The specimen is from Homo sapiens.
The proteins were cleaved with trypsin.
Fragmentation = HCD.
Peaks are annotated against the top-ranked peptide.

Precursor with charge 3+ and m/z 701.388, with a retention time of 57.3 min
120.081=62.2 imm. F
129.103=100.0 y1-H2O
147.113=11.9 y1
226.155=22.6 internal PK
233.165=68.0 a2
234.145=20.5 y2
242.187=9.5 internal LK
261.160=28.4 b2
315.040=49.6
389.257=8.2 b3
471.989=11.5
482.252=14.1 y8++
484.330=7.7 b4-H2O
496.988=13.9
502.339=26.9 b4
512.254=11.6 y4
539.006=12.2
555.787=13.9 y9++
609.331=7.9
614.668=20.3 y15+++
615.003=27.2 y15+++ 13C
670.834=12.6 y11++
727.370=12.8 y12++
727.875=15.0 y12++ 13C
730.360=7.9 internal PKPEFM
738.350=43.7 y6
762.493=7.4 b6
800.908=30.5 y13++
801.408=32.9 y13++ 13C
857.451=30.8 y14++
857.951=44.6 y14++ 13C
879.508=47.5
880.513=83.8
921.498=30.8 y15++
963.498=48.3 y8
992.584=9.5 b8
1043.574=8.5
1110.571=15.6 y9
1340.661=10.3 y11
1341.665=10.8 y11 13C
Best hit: FLKLFITEFPKPEFMSK [99%]
Mods: none; Formula: C104H156N20O24S; Monoisotopic mass: 2101.1322 Da; Share of listed intensity explained: 78%; Backbone bonds with an ion: 11 of 16; Protein match: 5'-AMP-activated protein kinase subunit gamma-1 (PRKAG1, P54619); Protein positions: 175-191; Taxon: Homo sapiens